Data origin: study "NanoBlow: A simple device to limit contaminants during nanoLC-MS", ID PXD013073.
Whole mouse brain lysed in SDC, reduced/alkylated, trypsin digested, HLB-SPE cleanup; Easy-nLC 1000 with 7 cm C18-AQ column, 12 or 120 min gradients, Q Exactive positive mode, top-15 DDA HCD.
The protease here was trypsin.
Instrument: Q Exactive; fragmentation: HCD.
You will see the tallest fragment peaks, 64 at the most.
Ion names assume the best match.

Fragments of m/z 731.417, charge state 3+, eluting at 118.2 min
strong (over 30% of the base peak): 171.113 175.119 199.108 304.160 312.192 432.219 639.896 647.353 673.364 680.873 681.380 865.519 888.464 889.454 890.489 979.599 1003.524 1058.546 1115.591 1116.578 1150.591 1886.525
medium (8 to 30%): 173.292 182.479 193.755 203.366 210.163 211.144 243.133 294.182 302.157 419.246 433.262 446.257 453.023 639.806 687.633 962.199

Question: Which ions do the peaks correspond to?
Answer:
y1+ +R: 175.12
y2+ +E: 304.16
y3+ +Q: 432.22
y5+ +QL: 673.36
y7+ +SQ: 888.46
y9+ +GI: 1058.55
y10+ +G: 1115.59
b2+ +LP: 211.14
b7+: 681.38
b9+ +IA: 865.52

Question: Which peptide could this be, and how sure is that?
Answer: LPQLSAAIALVGGISQQLQER
ID confidence: high

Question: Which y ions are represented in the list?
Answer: y1, y2, y3, y5, y7, y9 and y10.

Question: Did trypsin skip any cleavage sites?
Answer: Count: 0.

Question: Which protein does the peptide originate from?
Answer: Tripartite motif-containing protein 3 (Trim3, Q9R1R2), residues 173 to 193.

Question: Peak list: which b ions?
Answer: b2, b7 and b9.